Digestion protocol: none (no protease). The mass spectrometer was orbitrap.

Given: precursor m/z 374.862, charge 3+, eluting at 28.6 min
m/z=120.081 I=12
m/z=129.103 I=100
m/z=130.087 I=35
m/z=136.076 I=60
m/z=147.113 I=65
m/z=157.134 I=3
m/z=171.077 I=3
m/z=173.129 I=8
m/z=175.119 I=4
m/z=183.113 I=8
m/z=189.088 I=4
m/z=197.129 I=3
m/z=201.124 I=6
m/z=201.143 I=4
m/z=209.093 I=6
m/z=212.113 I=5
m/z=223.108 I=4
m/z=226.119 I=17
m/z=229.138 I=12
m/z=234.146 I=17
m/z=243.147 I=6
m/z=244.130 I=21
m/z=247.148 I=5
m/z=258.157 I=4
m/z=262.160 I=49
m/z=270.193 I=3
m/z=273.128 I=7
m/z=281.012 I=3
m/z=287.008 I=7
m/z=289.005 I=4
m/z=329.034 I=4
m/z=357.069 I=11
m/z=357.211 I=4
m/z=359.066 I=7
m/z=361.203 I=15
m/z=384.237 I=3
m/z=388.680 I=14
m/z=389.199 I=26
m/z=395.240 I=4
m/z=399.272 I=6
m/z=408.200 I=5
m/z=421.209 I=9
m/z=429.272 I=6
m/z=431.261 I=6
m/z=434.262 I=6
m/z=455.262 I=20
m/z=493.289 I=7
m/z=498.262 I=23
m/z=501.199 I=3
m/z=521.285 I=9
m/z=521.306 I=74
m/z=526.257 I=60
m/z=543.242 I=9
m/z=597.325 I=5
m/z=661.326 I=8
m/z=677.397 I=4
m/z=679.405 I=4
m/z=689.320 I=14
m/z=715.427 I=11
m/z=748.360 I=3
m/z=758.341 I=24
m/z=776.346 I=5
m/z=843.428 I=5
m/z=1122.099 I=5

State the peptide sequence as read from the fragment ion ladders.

The precursor ion at m/z 374.862 carries charge 3+, so its neutral mass is 1121.564 Da.

Here is the y series, read from the C-terminus and starting from water plus a proton (19.018):
y1 147.113: +128.095 = K
y2 234.146: +87.033 = S
y4 434.262: +200.116 = a gap that fits L/I + S, or T + V (order open)
y5 597.325: +163.063 = Y
Beyond the last y ion, up to the whole peptide (MH+): 525.25 = a gap of unknown composition

b series, reading in from the N-terminus, initial value a proton (1.007):
b2 258.157: +257.150 = a gap that fits E + K, or R + T (order open)
b3 389.199: +131.042 = M
b4 526.257: +137.058 = H
b5 689.320: +163.063 = Y
b6 776.346: +87.026 = S
The whole peptide (MH+ - H2O) lies 328.21 above the last b ion, matching a gap of unknown composition

Across the two ladders, b 776.346 to the complement of y 234.146: 113.09 = L/I

What the steps support is <257.150>MHYSLSK; they leave the rest open. L = Leu or Ile.

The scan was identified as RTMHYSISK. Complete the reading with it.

RT weighs 257.149, for the gap of 257.150.
Whole peptide: calculated 1121.565 Da, measured 1121.564.

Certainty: 0.99
Assignments:
147.113,y1+
234.146,y2+
434.262,y4+
597.325,y5+
258.157,b2+
389.199,b3+
526.257,b4+
689.320,b5+
776.346,b6+
388.680,b6++
129.103,y1-H2O+
130.087,y1-NH3+
758.341,b6-H2O+
361.203,a3+
498.262,a4+
661.326,a5+
748.360,a6+
136.076,immonium Y